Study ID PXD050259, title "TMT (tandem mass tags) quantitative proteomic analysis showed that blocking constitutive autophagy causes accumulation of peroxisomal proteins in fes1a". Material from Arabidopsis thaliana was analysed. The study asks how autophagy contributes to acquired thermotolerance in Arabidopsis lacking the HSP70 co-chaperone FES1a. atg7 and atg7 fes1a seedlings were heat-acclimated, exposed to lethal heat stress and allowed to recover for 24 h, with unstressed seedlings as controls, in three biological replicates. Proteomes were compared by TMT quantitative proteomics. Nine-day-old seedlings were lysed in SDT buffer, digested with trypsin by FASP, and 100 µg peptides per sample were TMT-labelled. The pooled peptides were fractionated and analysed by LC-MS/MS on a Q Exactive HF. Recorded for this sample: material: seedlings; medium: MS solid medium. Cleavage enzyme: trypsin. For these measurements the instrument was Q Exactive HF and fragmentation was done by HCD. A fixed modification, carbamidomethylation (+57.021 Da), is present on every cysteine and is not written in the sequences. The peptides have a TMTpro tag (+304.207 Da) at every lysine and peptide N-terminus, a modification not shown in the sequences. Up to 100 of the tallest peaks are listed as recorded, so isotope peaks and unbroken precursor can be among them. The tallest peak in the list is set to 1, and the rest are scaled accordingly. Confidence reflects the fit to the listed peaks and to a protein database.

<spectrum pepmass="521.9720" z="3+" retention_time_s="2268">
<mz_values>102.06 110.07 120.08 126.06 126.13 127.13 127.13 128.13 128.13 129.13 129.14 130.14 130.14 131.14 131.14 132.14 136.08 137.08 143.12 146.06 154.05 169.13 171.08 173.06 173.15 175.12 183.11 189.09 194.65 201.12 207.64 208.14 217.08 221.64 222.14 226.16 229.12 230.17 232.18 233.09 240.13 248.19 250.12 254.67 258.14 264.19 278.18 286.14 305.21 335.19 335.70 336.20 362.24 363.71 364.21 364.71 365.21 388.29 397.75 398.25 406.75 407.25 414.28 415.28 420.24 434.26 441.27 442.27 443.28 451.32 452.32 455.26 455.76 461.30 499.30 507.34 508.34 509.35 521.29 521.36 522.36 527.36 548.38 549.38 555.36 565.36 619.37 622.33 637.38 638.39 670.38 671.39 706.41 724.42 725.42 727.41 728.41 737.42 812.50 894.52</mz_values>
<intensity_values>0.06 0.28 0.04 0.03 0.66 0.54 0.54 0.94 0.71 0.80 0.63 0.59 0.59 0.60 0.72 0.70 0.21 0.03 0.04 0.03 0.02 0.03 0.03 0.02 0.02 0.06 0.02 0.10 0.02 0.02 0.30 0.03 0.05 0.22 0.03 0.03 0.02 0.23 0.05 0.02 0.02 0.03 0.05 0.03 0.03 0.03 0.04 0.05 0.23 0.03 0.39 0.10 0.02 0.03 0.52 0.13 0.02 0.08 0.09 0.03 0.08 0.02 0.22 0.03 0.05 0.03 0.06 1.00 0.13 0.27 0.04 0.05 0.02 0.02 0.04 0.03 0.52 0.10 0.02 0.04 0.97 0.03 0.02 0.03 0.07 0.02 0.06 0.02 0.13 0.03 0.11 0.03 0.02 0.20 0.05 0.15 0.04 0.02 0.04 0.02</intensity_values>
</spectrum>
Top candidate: HIDGLSEGK
Chance of being right: 99%
Intensity explained: 82%
Cleavages seen: 8 of 8
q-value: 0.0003
Neutral mass: 1562.894 Da
Order taken from the database: none
Explained peaks: 442.27 is b1 | 128.13 is reporter | 129.13 is reporter | 131.14 is reporter | 128.13 is reporter | 132.14 is reporter | 126.13 is reporter | 129.14 is reporter | 131.14 is reporter | 130.14 is reporter | 130.14 is reporter | 127.13 is reporter | 127.13 is reporter | 364.21 is b4(2+) | 508.34 is y2 | 335.70 is b3(2+) | 110.07 is H immonium | 451.32 is y1 | 305.21 is whole tag | 414.28 is a1 | 221.64 is b1(2+) | 724.42 is y4 | 727.41 is b4 | 637.38 is y3 | 364.71 is b4(2+) iso1 | 443.28 is b1 iso1 | 670.38 is b3 | 189.09 is int(SE-CO) | 509.35 is y2 iso1 | 336.20 is b3(2+) iso1 | 555.36 is b2 | 102.06 is E immonium | 619.37 is y3-H2O | 217.08 is int(SE) | 455.26 is b6-H2O(2+) | 286.14 is int(IDG) | 725.42 is y4 iso1 | 452.32 is y1 iso1 | 728.41 is b4 iso1 | 278.18 is b2(2+) | 226.16 is y1(2+) | 527.36 is a2 | 671.39 is b3 iso1 | 638.39 is y3 iso1 | 258.14 is int(GLS) | 254.67 is y2(2+) | 222.14 is b1(2+) iso1 | 415.28 is a1 iso1 | 229.12 is int(ID) | 173.06 is int(DG) | 201.12 is int(LS) | 706.41 is y4-H2O | 240.13 is int(GLS-H2O) | 365.21 is b4(2+) iso2 | 894.52 is y6 | 455.76 is b6-H2O(2+) iso1 | 183.11 is int(LS-H2O)